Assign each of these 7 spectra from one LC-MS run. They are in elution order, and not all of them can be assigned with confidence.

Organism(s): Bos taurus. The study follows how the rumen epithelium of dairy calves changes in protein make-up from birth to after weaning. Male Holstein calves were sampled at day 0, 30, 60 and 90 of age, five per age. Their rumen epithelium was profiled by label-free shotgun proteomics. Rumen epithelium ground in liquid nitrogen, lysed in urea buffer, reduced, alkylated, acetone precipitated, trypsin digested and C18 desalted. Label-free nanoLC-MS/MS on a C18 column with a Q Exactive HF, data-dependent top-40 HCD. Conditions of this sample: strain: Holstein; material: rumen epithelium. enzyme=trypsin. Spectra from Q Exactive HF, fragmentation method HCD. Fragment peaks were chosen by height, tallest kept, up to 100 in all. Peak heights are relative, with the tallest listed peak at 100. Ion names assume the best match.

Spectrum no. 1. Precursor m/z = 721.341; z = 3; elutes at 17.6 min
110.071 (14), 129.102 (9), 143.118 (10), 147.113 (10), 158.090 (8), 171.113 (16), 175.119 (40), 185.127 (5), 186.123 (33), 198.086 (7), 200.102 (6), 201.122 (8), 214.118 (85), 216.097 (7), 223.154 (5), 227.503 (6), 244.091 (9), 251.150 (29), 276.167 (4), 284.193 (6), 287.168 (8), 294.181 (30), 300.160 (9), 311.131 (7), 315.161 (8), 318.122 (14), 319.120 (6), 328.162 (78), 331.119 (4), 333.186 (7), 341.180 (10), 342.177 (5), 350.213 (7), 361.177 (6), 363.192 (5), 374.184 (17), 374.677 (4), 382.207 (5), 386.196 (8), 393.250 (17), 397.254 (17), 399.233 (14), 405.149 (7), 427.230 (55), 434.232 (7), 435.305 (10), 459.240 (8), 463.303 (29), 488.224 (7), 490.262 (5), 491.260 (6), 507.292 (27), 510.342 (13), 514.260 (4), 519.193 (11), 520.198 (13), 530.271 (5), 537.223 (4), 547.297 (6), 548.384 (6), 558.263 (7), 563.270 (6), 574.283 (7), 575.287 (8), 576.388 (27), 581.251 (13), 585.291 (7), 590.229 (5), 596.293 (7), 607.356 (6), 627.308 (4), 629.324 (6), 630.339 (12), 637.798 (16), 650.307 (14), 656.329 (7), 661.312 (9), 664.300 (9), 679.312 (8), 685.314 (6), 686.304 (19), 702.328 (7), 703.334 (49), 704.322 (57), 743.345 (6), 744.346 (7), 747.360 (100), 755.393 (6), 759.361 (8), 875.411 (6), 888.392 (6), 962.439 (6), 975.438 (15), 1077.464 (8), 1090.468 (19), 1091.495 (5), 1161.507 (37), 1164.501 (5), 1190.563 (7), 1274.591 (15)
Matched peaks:
158.09  y1-NH3
175.12  y1
198.09  b3-H2O
216.10  b3
276.17  y2
287.17  a4
315.16  b4
331.12  internal-DQS
363.19  y3
374.18  y7++
386.20  b5
434.23  y4
514.26  b6
563.27  y5
585.29  b7
650.31  y6
656.33  b8
747.36  y7
755.39  b9
875.41  y8
962.44  y9
1077.46  y10
1164.50  y11
Top candidate: ASGVAQAAVDQSDSQPSEASTR - confident, 99%
Theoretical neutral mass: 2160.9883 Da
Intensity explained: 21%
Backbone bonds with an ion: 18 of 21
Neutral mass: 2161.001 Da
Residues the ladder does not order: A1-G3, D10-Q11

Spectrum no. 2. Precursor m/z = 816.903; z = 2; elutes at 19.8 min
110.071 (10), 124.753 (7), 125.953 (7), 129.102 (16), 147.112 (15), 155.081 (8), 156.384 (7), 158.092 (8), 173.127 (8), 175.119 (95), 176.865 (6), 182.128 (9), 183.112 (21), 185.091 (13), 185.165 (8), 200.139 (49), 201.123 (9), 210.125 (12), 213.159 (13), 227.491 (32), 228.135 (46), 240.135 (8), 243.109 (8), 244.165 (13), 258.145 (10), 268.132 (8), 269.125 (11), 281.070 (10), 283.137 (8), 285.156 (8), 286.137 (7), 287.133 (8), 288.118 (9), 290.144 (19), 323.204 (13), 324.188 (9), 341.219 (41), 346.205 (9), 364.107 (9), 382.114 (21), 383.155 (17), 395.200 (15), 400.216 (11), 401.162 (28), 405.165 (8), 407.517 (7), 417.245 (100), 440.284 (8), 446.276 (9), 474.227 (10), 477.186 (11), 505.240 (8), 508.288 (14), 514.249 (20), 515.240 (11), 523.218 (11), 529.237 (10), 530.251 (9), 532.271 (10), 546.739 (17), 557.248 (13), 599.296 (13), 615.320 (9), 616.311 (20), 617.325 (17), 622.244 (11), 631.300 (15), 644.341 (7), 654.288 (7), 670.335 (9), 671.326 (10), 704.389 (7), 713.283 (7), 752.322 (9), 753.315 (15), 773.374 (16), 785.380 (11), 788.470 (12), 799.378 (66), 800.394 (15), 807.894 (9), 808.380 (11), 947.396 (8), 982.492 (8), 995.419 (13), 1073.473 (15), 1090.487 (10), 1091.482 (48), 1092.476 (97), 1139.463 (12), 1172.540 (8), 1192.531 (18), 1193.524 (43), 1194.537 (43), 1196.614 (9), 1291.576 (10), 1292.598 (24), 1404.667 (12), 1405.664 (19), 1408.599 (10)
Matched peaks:
129.10  y1-H2O
147.11  y1
200.14  a2
210.13  b2-H2O
228.14  b2
258.15  y2-H2O
323.20  b3-H2O
324.19  b3-NH3
341.22  b3
440.28  b4
523.22  y4
546.74  y11++
752.32  y7
807.89  precursor-H2O++
808.38  precursor-NH3++
995.42  y10
1092.48  y11
1193.52  y12
1194.54  y12 iso1
1292.60  y13
1405.66  y14
Top candidate: QVLVTPGN(deam)AGTAC(cam)SEK - probable, 85%; or none of these - unlikely, 15%
Theoretical neutral mass: 1631.7825 Da
Intensity explained: 31%
Backbone bonds with an ion: 8 of 15
Neutral mass: 1631.791 Da
Residues the ladder does not order: Q1-V2, G7-A9, G10-A12, C13-E15

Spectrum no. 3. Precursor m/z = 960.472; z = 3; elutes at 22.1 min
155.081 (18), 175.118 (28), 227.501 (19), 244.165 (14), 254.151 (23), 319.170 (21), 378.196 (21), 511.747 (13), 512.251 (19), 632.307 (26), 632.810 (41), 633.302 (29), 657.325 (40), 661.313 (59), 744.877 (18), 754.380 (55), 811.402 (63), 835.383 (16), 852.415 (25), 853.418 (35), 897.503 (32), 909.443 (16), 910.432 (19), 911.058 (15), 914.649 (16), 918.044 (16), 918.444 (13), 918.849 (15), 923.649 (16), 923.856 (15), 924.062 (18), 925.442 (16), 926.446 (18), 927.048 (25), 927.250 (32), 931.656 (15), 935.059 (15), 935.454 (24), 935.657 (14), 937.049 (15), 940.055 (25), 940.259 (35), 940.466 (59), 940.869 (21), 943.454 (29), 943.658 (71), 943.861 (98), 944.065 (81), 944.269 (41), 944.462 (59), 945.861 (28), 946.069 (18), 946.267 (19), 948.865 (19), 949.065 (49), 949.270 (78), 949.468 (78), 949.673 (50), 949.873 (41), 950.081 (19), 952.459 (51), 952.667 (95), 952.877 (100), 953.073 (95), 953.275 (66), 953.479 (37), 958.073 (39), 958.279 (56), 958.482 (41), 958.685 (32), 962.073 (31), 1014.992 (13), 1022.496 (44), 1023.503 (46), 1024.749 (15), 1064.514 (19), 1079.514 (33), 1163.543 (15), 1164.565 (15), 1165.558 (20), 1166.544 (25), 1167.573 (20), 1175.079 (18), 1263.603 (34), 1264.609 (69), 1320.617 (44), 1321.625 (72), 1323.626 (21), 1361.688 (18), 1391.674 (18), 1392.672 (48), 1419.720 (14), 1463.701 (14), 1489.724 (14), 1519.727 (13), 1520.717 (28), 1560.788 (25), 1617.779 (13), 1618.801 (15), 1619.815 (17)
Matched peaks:
155.08  b2
175.12  y1
319.17  y3
511.75  y11++
632.31  y14++
632.81  y14++ iso1
657.33  y7
744.88  b17++
754.38  y8
811.40  y9
835.38  b9-NH3
852.42  b9
909.44  b10
925.44  y10
926.45  y10 iso1
1022.50  y11
1023.50  y11 iso1
1079.51  y12
1164.57  b13
1166.54  y13
1263.60  y14
1320.62  y15
1391.67  y16
1519.73  y18
1618.80  y19
1619.82  y19 iso1
Top candidate: GPKGENGP(ox)VGPTGPVGAAGPSGPNGPP(ox)GPAGSR - possible, 50%; or GP(ox)KGENGPVGPTGPVGAAGPSGPNGPP(ox)GPAGSR - unlikely, 15%; or none of these - unlikely, 35%
Neutral mass: 2878.394 Da

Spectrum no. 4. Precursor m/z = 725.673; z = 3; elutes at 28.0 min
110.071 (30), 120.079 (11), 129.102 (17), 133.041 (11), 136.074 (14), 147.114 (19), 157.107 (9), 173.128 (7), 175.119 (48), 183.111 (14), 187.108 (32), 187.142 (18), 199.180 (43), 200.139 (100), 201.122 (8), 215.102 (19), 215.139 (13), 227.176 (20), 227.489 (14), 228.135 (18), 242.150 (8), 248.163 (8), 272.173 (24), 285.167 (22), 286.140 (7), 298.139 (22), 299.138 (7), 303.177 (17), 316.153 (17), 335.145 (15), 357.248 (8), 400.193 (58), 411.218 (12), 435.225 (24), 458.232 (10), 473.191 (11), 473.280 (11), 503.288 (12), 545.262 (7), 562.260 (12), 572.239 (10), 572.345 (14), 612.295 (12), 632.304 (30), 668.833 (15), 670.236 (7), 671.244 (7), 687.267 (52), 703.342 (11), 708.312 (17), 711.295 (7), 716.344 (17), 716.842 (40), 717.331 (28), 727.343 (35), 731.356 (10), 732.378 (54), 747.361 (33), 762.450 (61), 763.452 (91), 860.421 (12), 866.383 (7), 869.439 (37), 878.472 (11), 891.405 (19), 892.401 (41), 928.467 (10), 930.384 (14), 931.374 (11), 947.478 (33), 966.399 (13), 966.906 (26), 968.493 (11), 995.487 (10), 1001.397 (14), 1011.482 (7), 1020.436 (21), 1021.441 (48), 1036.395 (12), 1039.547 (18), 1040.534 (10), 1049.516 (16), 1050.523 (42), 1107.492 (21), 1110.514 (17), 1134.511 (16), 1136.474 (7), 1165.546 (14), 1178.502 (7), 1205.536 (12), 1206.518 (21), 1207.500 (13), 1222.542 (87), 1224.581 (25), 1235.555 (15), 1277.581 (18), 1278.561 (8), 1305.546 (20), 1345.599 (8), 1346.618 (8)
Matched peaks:
110.07  imm H
120.08  imm F
133.04  imm C(cam)
157.11  y1-H2O
175.12  y1
435.23  y8++
473.28  y5
562.26  b4
572.35  y6
716.34  b6
732.38  y7
869.44  y8
968.49  y9
1036.40  b8
1039.55  y10
1178.50  a10
1206.52  b10
1277.58  a11
1305.55  b11
Top candidate: FREEPGC(cam)C(cam)VAVHC(cam)VAGLGR at M+1 - probable, 90%
Theoretical neutral mass: 2172.9979 Da
Intensity explained: 18%
Backbone bonds with an ion: 10 of 18
Neutral mass: 2173.997 Da (M+1 peak)
Residues the ladder does not order: F1-E4, P5-G6, A15-G18

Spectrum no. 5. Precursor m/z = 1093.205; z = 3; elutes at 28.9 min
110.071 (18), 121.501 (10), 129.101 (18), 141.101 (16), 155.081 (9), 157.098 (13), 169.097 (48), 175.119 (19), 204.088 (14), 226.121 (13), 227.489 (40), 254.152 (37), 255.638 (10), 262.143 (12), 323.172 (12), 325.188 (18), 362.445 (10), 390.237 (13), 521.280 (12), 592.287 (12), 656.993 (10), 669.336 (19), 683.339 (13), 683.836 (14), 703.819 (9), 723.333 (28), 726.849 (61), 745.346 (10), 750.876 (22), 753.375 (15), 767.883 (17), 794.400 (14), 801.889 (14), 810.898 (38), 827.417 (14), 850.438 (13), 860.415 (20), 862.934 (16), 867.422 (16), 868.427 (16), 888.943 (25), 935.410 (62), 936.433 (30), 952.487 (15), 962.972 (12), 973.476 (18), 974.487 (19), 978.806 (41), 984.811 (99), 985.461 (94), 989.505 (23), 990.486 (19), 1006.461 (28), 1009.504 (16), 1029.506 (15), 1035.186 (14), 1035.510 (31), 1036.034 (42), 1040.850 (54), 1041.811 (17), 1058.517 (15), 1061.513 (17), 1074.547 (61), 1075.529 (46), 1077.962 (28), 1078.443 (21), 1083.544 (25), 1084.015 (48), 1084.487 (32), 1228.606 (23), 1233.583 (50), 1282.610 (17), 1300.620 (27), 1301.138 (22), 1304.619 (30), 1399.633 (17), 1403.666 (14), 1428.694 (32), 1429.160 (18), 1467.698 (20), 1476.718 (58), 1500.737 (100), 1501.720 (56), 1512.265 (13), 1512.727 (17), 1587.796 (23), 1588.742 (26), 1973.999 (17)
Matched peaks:
110.07  imm H
129.10  a2
157.10  b2
226.12  internal-APG
254.15  b3
262.14  y2
323.17  internal-PAPG
325.19  b4
390.24  y3
592.29  y5
723.33  y6
750.88  y15++
767.88  b17-H2O++
794.40  y16++
862.93  y17++
888.94  b19++
935.41  y8
1006.46  y9
1040.85  y32+++
1233.58  y12
1300.62  y26++
1304.62  y13
1403.67  y14
1467.70  y30-H2O++
1476.72  y30++
1500.74  y15
1587.80  y16
Top candidate: GVPAPGPTPAHSSPELGHSPVAGGLAPDMSDKDK at M+1 - probable, 90%
Theoretical neutral mass: 3275.5881 Da
Intensity explained: 33%
Backbone bonds with an ion: 16 of 33
Neutral mass: 3276.593 Da (M+1 peak)
Residues the ladder does not order: G1-V2, P5-T8, P9-G17, G23-L25, P27-D28, S30-D31, D33-K34

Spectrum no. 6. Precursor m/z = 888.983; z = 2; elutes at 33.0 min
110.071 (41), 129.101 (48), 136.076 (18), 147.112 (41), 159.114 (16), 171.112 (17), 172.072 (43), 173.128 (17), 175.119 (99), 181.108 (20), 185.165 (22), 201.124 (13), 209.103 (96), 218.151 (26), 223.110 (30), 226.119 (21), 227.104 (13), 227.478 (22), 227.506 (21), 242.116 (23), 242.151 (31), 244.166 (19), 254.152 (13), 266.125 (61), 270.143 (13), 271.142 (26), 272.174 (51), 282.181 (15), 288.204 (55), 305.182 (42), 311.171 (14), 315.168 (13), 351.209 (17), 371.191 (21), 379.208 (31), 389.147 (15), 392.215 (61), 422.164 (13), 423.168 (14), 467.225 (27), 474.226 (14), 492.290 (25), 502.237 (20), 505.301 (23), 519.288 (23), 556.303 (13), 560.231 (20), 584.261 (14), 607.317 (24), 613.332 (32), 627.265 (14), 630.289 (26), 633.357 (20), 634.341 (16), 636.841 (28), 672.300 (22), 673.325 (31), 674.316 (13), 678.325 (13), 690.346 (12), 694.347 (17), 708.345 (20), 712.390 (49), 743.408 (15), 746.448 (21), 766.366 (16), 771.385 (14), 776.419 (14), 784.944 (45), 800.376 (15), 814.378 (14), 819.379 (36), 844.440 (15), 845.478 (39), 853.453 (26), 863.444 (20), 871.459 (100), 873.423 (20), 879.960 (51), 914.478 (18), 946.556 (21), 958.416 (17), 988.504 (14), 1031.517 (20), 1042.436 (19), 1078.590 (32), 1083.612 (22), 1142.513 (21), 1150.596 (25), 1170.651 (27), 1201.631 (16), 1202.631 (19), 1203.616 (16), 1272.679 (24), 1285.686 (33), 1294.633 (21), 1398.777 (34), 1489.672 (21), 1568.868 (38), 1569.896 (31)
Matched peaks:
110.07  imm H
129.10  y1-H2O
147.11  y1
181.11  a2
201.12  y2-NH3
209.10  b2
218.15  y2
266.13  b3
305.18  y3
379.21  b4
392.22  y4
492.29  b5
505.30  y5
607.32  b6
633.36  y6
634.34  y12-H2O++
636.84  b12++
694.35  b7
746.45  y7
776.42  y15-NH3++
784.94  y15++
853.45  y16++
946.56  y9
1031.52  b10
1083.61  y10
1170.65  y11
1272.68  b12
1285.69  y12
1398.78  y13
1568.87  y15
Top candidate: AHGLLDSHTVLQISSAK - confident, 99%
Theoretical neutral mass: 1775.9530 Da
Intensity explained: 36%
Backbone bonds with an ion: 15 of 16
Neutral mass: 1775.951 Da
Residues the ladder does not order: T9-V10

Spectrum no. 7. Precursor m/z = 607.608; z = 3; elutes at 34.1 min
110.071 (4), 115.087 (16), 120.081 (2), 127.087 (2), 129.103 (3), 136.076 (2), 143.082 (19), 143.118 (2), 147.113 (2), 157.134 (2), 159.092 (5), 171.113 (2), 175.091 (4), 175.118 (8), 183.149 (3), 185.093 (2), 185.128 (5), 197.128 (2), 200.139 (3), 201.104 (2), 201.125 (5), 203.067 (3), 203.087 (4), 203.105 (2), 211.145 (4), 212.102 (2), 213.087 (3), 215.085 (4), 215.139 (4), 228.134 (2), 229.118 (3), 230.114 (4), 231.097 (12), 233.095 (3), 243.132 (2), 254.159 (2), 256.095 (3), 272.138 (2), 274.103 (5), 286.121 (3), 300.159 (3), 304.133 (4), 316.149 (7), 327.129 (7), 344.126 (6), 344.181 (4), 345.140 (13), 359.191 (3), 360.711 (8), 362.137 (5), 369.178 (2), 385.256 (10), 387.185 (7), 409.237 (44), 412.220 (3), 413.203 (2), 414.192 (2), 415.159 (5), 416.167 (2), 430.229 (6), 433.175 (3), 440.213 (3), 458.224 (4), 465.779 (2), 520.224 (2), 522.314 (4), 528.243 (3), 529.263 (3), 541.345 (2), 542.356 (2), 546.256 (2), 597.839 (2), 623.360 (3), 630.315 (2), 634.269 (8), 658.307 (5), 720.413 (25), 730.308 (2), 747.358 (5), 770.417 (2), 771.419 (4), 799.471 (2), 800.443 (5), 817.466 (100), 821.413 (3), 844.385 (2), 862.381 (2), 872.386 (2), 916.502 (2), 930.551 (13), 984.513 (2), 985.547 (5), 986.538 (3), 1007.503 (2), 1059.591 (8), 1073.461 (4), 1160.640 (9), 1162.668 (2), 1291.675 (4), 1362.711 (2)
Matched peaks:
120.08  imm F
159.09  imm W
175.12  y1
254.16  b2
414.19  b3
520.22  y4
630.32  a5
634.27  y5
658.31  b5
747.36  y6
844.39  b6
862.38  y7
1073.46  b8
Top candidate: RPC(cam)PFWNDINQC(cam)GR at M+1 - probable, 90%
Theoretical neutral mass: 1818.8042 Da
Intensity explained: 9%
Backbone bonds with an ion: 9 of 13
Neutral mass: 1819.802 Da (M+1 peak)
Residues the ladder does not order: R1-P2, P4-F5, Q11-G13